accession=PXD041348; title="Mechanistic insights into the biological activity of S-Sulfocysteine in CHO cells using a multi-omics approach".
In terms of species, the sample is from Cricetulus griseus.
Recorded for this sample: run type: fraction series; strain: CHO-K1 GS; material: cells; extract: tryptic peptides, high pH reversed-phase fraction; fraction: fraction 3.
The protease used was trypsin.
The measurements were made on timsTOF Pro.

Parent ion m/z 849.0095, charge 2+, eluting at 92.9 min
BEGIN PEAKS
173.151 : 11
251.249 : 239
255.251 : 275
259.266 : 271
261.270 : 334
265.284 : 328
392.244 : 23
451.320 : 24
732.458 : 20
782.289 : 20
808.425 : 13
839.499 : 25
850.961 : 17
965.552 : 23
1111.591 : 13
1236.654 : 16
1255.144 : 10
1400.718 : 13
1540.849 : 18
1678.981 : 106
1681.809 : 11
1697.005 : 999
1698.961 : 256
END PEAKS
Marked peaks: y1 = 451.320, y6 = 965.552, b1 = 392.244, b4 = 732.458, p = 1697.005
Suggested sequence: (+304.21)-SVQLNGETLK(+304.21), high
Chemical formula: C62[13C]14H131N15[15N]4O23 | Precursor error: +1.7 ppm | Matched intensity: 36% | Bond coverage: 3 of 9 | Neutral mass: 1696.004 Da | Stretches of unproven order: V2-L4, N5-L9